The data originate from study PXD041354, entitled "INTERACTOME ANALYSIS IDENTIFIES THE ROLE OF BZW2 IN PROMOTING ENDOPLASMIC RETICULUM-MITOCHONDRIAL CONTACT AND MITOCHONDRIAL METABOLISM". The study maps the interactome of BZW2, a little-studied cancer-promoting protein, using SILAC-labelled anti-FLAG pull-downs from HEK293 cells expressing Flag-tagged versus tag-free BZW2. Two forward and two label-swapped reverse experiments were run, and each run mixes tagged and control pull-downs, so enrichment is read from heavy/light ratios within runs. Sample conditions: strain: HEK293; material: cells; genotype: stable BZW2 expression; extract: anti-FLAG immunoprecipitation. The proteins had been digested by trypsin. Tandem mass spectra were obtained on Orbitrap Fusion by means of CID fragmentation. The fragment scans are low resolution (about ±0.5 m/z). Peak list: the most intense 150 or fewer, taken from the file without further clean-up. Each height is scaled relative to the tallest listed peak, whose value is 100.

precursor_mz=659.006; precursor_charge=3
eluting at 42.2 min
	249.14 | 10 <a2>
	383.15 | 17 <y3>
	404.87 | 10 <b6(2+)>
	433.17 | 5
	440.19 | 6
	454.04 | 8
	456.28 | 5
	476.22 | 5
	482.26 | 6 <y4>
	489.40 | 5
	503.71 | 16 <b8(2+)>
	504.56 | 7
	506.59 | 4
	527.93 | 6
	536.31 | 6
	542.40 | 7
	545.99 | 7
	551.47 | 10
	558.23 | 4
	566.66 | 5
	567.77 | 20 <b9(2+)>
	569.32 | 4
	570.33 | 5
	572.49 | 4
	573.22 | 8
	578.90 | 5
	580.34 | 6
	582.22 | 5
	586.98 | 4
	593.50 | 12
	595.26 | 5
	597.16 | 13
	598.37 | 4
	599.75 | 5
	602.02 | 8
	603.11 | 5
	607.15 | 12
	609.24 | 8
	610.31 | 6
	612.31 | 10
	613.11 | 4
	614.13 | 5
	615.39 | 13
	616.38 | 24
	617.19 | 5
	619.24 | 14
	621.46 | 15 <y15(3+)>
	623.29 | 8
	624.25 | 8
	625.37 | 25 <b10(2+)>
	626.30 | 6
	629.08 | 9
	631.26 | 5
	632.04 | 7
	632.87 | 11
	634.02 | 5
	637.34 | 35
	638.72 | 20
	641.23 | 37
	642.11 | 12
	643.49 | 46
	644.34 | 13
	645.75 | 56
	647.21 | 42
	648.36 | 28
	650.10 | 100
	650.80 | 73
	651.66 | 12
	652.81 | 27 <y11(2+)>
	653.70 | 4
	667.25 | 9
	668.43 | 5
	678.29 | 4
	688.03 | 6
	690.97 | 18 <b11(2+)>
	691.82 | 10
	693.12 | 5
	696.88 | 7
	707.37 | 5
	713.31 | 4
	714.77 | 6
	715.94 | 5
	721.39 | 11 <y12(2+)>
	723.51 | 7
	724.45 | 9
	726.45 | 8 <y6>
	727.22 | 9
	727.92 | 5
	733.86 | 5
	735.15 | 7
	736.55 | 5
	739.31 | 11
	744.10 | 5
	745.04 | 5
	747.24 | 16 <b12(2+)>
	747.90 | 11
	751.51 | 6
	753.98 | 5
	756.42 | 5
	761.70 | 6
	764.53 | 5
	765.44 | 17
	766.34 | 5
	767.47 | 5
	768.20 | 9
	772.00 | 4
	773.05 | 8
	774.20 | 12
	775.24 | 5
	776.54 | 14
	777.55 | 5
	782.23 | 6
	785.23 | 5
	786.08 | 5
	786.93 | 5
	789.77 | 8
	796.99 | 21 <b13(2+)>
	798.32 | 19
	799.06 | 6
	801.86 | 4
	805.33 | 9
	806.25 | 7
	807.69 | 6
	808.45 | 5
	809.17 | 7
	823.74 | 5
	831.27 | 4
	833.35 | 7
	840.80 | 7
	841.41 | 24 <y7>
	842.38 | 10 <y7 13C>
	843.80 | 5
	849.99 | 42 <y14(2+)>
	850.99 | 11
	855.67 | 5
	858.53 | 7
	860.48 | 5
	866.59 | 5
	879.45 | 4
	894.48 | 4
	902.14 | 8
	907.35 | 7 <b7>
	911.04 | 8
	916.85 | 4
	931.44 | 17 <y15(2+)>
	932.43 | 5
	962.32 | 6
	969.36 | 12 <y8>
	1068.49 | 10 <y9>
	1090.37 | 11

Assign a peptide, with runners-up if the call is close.
LYEQHHVVQDMLVPMK[Label:13C(6)15N(2)], 99%

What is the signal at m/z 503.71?
m/z 503.71 represents b8(2+), namely the first 8 residues (LYEQHHVV), charge 2+.